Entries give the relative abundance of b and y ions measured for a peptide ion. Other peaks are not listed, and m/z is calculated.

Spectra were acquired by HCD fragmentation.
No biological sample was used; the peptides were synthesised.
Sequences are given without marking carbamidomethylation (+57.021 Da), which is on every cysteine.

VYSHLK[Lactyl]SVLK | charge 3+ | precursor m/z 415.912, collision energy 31
ion at 147.113, 78 "y1"
ion at 180.136, 1 "y3²⁺"
ion at 223.652, 1 "y4²⁺"
ion at 260.197, 34 "y2"
ion at 359.265, 4 "y3"
ion at 380.252, 21 "y6²⁺"
ion at 444.235, 3 "b7²⁺"
ion at 446.297, 21 "y4"
ion at 448.782, 81 "y7²⁺"
ion at 492.298, 100 "y8²⁺"
ion at 573.830, 69 "y9²⁺"
ion at 646.413, 34 "y5"
ion at 759.497, 54 "y6"
ion at 800.430, 3 "b6"
ion at 887.462, 9 "b7"
ion at 896.556, 9 "y7"
ion at 983.588, 7 "y8"

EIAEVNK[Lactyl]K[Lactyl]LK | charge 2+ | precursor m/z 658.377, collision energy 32
ion at 147.113, 77 "y1"
ion at 243.134, 100 "b2"
ion at 260.197, 28 "y2"
ion at 314.171, 16 "b3"
ion at 437.274, 14 "y6²⁺"
ion at 460.313, 32 "y3"
ion at 542.282, 2 "b5"
ion at 656.325, 5 "b6"
ion at 660.429, 25 "y4"
ion at 774.472, 85 "y5"
ion at 856.441, 18 "b7"
ion at 873.540, 77 "y6"
ion at 1002.583, 19 "y7"
ion at 1056.557, 10 "b8"
ion at 1073.620, 69 "y8"

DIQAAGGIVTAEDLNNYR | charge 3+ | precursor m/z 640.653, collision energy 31
ion at 175.119, 96 "y1"
ion at 229.118, 100 "b2"
ion at 338.182, 26 "y2"
ion at 340.180, 29 "y5²⁺"
ion at 357.177, 45 "b3"
ion at 499.251, 36 "b5"
ion at 548.257, 11 "y9²⁺"
ion at 566.268, 38 "y4"
ion at 613.294, 40 "b7"
ion at 654.333, 7 "y11²⁺"
ion at 679.352, 45 "y5"
ion at 711.355, 36 "y13²⁺"
ion at 726.378, 31 "b8"
ion at 746.873, 11 "y14²⁺"
ion at 782.392, 23 "y15²⁺"
ion at 794.379, 84 "y6"
ion at 846.421, 4 "y16²⁺"
ion at 923.422, 40 "y7"
ion at 994.459, 24 "y8"
ion at 1095.506, 52 "y9"
ion at 1126.574, 7 "b12"

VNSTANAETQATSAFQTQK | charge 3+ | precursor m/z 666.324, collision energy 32
ion at 147.113, 42 "y1"
ion at 214.119, 83 "b2"
ion at 275.171, 27 "y2"
ion at 301.151, 21 "b3"
ion at 326.177, 10 "y5²⁺"
ion at 361.695, 1 "y6²⁺"
ion at 376.219, 49 "y3"
ion at 402.198, 9 "b4"
ion at 405.211, 11 "y7²⁺"
ion at 455.735, 2 "y8²⁺"
ion at 473.235, 15 "b5"
ion at 504.278, 33 "y4"
ion at 555.283, 5 "y10²⁺"
ion at 587.278, 18 "b6"
ion at 605.807, 1 "y11²⁺"
ion at 651.346, 56 "y5"
ion at 658.315, 26 "b7"
ion at 670.328, 1 "y12²⁺"
ion at 722.383, 70 "y6"
ion at 762.868, 1 "y14²⁺"
ion at 787.358, 16 "b8"
ion at 798.387, 3 "y15²⁺"
ion at 809.415, 100 "y7"
ion at 888.406, 5 "b9"
ion at 910.463, 94 "y8"
ion at 981.500, 54 "y9"
ion at 1087.501, 7 "b11"
ion at 1109.559, 10 "y10"
ion at 1210.606, 15 "y11"
ion at 1339.649, 4 "y12"

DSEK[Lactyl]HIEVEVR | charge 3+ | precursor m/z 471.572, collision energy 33
ion at 175.119, 69 "y1"
ion at 203.066, 15 "b2"
ion at 251.653, 2 "y4²⁺"
ion at 274.187, 76 "y2"
ion at 403.230, 41 "y3"
ion at 441.246, 57 "y7²⁺"
ion at 502.298, 54 "y4"
ion at 541.304, 37 "y8²⁺"
ion at 605.825, 12 "y9²⁺"
ion at 631.341, 100 "y5"
ion at 649.341, 8 "y10²⁺"
ion at 669.284, 8 "b5"
ion at 744.425, 82 "y6"
ion at 881.484, 45 "y7"
ion at 911.411, 3 "b7"
ion at 1081.600, 4 "y8"

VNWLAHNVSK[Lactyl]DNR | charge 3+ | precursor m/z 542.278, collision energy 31
ion at 175.119, 28 "y1"
ion at 202.598, 1 "y3²⁺"
ion at 214.119, 58 "b2"
ion at 289.162, 100 "y2"
ion at 302.656, 3 "y4²⁺"
ion at 346.172, 5 "y5²⁺"
ion at 361.193, 1 "b6²⁺"
ion at 400.198, 12 "b3"
ion at 404.189, 10 "y3"
ion at 418.214, 3 "b7²⁺"
ion at 452.728, 1 "y7²⁺"
ion at 467.748, 1 "b8²⁺"
ion at 511.264, 1 "b9²⁺"
ion at 513.282, 1 "b4"
ion at 521.257, 65 "y8²⁺"
ion at 556.776, 58 "y9²⁺"
ion at 584.319, 1 "b5"
ion at 604.305, 23 "y4"
ion at 613.318, 34 "y10²⁺"
ion at 691.337, 64 "y5"
ion at 706.357, 80 "y11²⁺"
ion at 721.378, 9 "b6"
ion at 763.379, 41 "y12²⁺"
ion at 790.405, 23 "y6"
ion at 835.421, 5 "b7"
ion at 904.448, 62 "y7"
ion at 1021.521, 1 "b9"
ion at 1041.507, 18 "y8"
ion at 1112.544, 20 "y9"
ion at 1225.628, 5 "y10"

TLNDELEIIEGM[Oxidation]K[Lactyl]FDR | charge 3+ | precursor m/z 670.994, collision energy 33
ion at 175.119, 44 "y1"
ion at 215.139, 45 "b2"
ion at 290.146, 27 "y2"
ion at 319.169, 4 "y4²⁺"
ion at 329.182, 6 "b3"
ion at 392.687, 7 "y5²⁺"
ion at 421.197, 8 "y6²⁺"
ion at 437.214, 37 "y3"
ion at 444.209, 12 "b4"
ion at 542.261, 4 "y8²⁺"
ion at 573.251, 21 "b5"
ion at 637.330, 32 "y4"
ion at 686.336, 16 "b6"
ion at 784.366, 15 "y5"
ion at 815.378, 39 "b7"
ion at 841.387, 88 "y6"
ion at 928.462, 16 "b8"
ion at 970.430, 100 "y7"
ion at 1083.514, 43 "y8"
ion at 1196.598, 11 "y9"
ion at 1325.641, 5 "y10"

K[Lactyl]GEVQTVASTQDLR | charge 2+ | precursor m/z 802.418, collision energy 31
ion at 175.119, 63 "y1"
ion at 258.145, 52 "b2"
ion at 288.203, 42 "y2"
ion at 387.187, 100 "b3"
ion at 403.230, 6 "y3"
ion at 443.237, 1 "b8²⁺"
ion at 486.256, 21 "b4"
ion at 531.289, 6 "y4"
ion at 537.277, 1 "b10²⁺"
ion at 614.314, 6 "b5"
ion at 632.336, 11 "y5"
ion at 702.360, 3 "y13²⁺"
ion at 715.362, 3 "b6"
ion at 719.368, 36 "y6"
ion at 790.405, 66 "y7"
ion at 885.468, 2 "b8"
ion at 889.474, 28 "y8"
ion at 972.500, 2 "b9"
ion at 990.521, 54 "y9"
ion at 1118.580, 52 "y10"
ion at 1217.648, 20 "y11"
ion at 1316.633, 1 "b12"
ion at 1346.691, 4 "y12"
ion at 1403.713, 8 "y13"

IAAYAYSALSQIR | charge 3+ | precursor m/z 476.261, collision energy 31
ion at 175.119, 78 "y1"
ion at 185.128, 19 "b2"
ion at 252.150, 4 "y4²⁺"
ion at 256.166, 23 "b3"
ion at 288.203, 32 "y2"
ion at 308.692, 1 "y5²⁺"
ion at 416.262, 9 "y3"
ion at 419.229, 23 "b4"
ion at 469.259, 4 "y8²⁺"
ion at 490.266, 10 "b5"
ion at 503.294, 100 "y4"
ion at 616.378, 35 "y5"
ion at 687.415, 15 "y6"
ion at 740.361, 4 "b7"
ion at 774.447, 17 "y7"
ion at 811.398, 1 "b8"
ion at 924.483, 2 "b9"
ion at 937.510, 6 "y8"
ion at 1008.547, 1 "y9"

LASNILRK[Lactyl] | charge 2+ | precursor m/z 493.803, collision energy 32
ion at 185.128, 4 "b2"
ion at 219.134, 4 "y1"
ion at 272.160, 35 "b3"
ion at 301.205, 2 "y4²⁺"
ion at 375.235, 1 "y2"
ion at 386.203, 27 "b4"
ion at 488.319, 38 "y3"
ion at 499.287, 7 "b5"
ion at 601.403, 22 "y4"
ion at 612.372, 2 "b6"
ion at 715.446, 100 "y5"
ion at 768.473, 2 "b7"
ion at 802.478, 8 "y6"
ion at 873.515, 1 "y7"